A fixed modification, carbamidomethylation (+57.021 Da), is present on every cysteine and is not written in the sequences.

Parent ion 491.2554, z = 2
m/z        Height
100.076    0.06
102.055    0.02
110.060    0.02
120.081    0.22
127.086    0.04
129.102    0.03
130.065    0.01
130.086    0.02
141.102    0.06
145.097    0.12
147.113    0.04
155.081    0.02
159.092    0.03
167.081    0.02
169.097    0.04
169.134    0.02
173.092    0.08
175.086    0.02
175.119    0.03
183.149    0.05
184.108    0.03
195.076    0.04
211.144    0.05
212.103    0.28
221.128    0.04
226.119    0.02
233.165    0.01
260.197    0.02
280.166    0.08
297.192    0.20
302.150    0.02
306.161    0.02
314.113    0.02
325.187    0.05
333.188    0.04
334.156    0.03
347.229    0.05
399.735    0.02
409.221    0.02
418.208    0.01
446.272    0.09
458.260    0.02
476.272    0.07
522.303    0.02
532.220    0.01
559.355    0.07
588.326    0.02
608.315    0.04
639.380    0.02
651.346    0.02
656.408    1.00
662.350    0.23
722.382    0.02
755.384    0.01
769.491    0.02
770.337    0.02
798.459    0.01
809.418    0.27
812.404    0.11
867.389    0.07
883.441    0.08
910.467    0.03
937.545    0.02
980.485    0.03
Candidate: ATFWESIK (confidence 99%)
Mass error: -0.5 ppm | Cleavages seen: 7 of 7 | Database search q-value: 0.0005 | Observed mass: 980.496 Da | Order not fixed by the main ion series: none
Assignments: y1 = 147.113 | y2 = 260.197 | y3 = 347.229 | y4 = 476.272 | y5 = 662.350 | y6 = 809.418 | y7 = 910.467 | b2 = 173.092 | y1-H2O = 129.102 | y1-NH3 = 130.086 | y4-H2O = 458.260 | b2-H2O = 155.081 | b3-H2O = 302.150 | a2 = 145.097 | imm(E) = 102.055 | imm(F) = 120.081 | imm(W) = 159.092

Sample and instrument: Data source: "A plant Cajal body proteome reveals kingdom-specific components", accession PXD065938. The sample was sourced from Nicotiana benthamiana. Recorded for this sample: material: leaf nuclear fractions and isolated Cajal bodies; extract: fluorescence-activated sorted nuclei and particles, crosslink reversed; method: label-free, Orbitrap Exploris 480, top20 HCD; pooled peak list. Digestion: trypsin. These are deconvoluted peaks, so an ion of higher charge, the precursor included, can appear at its 1+ m/z.